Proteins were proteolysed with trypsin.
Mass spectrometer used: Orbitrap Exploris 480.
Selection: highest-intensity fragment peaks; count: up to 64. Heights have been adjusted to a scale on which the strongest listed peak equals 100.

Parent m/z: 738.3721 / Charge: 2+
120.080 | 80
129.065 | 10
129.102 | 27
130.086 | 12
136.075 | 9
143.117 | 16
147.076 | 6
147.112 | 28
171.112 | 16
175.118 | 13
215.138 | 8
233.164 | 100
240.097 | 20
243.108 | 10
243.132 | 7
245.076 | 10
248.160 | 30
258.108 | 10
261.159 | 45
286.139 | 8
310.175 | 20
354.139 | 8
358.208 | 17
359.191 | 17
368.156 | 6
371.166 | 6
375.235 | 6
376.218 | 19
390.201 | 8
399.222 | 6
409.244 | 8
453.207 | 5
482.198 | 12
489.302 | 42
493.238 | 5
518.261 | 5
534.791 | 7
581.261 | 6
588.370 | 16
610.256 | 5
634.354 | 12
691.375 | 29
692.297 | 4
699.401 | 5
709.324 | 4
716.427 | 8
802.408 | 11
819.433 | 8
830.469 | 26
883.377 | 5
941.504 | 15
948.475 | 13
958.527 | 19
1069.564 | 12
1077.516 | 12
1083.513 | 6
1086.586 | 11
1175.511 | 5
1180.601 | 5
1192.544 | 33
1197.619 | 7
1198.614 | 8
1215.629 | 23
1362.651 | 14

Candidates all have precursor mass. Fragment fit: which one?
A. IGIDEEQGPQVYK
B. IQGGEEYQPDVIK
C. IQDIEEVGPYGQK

IGIDEEQGPQVYK, labeled A.

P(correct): 0.99
Peak labels: 1192.544: y10 | 691.375: y6 | 147.112: y1 | 129.102: y1-H2O | 310.175: y2 | 171.112: b2 | 143.117: a2 | 1362.651: y12 | 948.475: y8 | 1077.516: y9 | 634.354: y5 | 130.086: y1-NH3 | 802.408: y7-NH3 | 136.075: immonium Y | 819.433: y7 | 286.139: GID internal | 409.244: y3 | 399.222: b4 | 1175.511: y10-NH3